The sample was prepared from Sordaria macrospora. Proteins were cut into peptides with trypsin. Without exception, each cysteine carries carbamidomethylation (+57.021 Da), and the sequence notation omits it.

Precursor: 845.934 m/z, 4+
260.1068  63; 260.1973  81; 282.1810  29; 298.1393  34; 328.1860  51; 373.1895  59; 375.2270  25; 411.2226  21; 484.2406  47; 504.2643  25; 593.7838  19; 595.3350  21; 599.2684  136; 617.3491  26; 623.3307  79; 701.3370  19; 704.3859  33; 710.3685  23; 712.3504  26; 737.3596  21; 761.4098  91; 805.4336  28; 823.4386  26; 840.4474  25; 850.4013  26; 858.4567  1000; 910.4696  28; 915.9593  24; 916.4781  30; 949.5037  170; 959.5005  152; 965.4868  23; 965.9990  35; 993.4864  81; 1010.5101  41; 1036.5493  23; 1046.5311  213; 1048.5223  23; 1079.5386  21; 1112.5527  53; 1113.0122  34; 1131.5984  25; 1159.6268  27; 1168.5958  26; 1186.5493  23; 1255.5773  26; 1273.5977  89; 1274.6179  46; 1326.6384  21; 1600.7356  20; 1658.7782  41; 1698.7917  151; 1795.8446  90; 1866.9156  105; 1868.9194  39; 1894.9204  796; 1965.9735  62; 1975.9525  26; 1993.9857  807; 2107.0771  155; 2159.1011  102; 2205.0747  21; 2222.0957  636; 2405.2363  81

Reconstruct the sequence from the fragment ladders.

The 4+ precursor ion, m/z 845.934, has neutral mass 3379.707 Da.

y ladder from the C-terminus, baseline water + proton = 19.018:
y2 260.1973: +241.1795 = maybe K + L/I; order not shown
y3 375.2270: +115.0297 = D
y4 504.2643: +129.0373 = E
y5 617.3491: +113.0848 = L/I
y6 704.3859: +87.0368 = S
y7 761.4098: +57.0239 = G
y8 858.4567: +97.0469 = P
y9 959.5005: +101.0438 = T
y10 1046.5311: +87.0306 = S
y11 1159.6268: +113.0957 = L/I
From the last y ion up to MH+: 2221.09 = a gap, not read here

b ions: N-terminus first, starting mass one proton (1.007):
b2 260.1068: +259.0995 = maybe C(+57.02) + V, or M + Q; order not shown
b3 373.1895: +113.0827 = L/I
b5 623.3307: +250.1412 = maybe H + L/I; order not shown
b6 710.3685: +87.0378 = S
b7 823.4386: +113.0701 = L/I
b8 910.4696: +87.0310 = S
b10 1186.5493: +276.0797 = maybe E + M(+15.99); order not shown
b11 1273.5977: +87.0484 = S
b(n) 1698.7917: +425.1940 = a gap, not read here
b(n) 1795.8446: +97.0529 = P
b(n) 1894.9204: +99.0758 = V
b(n) 1993.9857: +99.0653 = V
b(n) 2107.0771: +113.0914 = L/I
b(n) 2222.0957: +115.0186 = D

Putting the steps together: <gap 259.0995>L<gap 250.1412>SLS<gap 276.0797>S<gap 425.1940>PVVLDLSTPGSLED<gap 241.1795>. This is not a full sequence. L stands for leucine or isoleucine, which have the same mass.

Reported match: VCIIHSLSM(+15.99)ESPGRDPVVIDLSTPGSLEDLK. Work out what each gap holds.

The gap of 259.0995 is VC(+57.02), calculated 259.099.
The gap of 250.1412 is IH, calculated 250.143.
The gap of 276.0797 is M(+15.99)E, calculated 276.078.
The gap of 425.1940 is PGRD, calculated 425.202.
The gap of 241.1795 is LK, calculated 241.179.
Its calculated mass is 3379.700 Da, and the precursor gives 3379.707.

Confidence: 0.99
Assignments:
b2: 260.1068
y2: 260.1973
int VID: 328.1860
b3: 373.1895
y3: 375.2270
int DPVV: 411.2226
int PGSLE: 484.2406
y4: 504.2643
b10 2+: 593.7838
a5: 595.3350
int PGSLED: 599.2684
y5: 617.3491
b5: 623.3307
y6: 704.3859
b6: 710.3685
y7: 761.4098
b7-H2O: 805.4336
b7: 823.4386
y8-H2O: 840.4474
y8: 858.4567
b8: 910.4696
y9: 959.5005
y10: 1046.5311
y11: 1159.6268
b10: 1186.5493
b11-H2O: 1255.5773
b11: 1273.5977
b15: 1698.7917
b16: 1795.8446
a17: 1866.9156
b17: 1894.9204
b18-H2O: 1975.9525
b18: 1993.9857
b19: 2107.0771
b20-NH3: 2205.0747
b20: 2222.0957